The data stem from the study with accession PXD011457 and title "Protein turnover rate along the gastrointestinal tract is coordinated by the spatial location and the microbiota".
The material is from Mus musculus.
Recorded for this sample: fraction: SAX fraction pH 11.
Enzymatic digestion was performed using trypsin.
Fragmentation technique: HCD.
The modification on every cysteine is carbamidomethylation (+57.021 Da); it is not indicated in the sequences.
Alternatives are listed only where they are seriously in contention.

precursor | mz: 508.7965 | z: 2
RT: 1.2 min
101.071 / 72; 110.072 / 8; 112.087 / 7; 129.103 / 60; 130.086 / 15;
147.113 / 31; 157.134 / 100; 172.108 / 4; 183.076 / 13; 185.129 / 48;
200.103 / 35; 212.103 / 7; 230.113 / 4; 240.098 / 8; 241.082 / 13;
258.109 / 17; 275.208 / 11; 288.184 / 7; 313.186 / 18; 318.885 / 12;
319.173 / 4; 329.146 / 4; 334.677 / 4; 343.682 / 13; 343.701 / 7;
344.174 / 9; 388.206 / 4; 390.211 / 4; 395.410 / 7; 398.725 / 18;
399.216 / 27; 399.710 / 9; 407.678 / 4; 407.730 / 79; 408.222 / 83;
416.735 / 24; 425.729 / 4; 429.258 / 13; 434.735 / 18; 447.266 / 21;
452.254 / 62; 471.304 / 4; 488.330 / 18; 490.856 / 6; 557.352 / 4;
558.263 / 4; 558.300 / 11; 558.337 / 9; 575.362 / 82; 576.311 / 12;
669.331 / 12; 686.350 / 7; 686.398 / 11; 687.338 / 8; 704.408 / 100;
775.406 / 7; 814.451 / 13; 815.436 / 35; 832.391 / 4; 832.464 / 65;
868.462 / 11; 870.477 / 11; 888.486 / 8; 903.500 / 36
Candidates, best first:
  LAQESGRKK (99%)
Calculated mass: 1015.5774 Da; Precursor error: +1.0 ppm; Precursor neutral mass: 1015.578 Da
Fragment assignments: 101.071 = immonium Q, 112.087 = immonium R-NH3, 129.103 = y1-H2O, 130.086 = y1-NH3, 147.113 = y1, 157.134 = a2, 172.108 = AQ-CO internal, 185.129 = b2, 200.103 = AQ internal, 230.113 = QE-CO internal, 240.098 = QE-H2O internal, 258.109 = QE internal, 275.208 = y2, 288.184 = y5^2, 313.186 = b3, 329.146 = AQE internal, 343.701 = y6-H2O^2, 407.730 = y7-H2O^2, 408.222 = y7-NH3^2, 416.735 = y7^2, 429.258 = SGRK internal, 452.254 = y8^2, 471.304 = y4-NH3, 488.330 = y4, 557.352 = y5-H2O, 558.337 = y5-NH3, 575.362 = y5, 686.398 = y6-H2O, 704.408 = y6, 814.451 = y7-H2O, 815.436 = y7-NH3, 832.464 = y7, 870.477 = b8, 903.500 = y8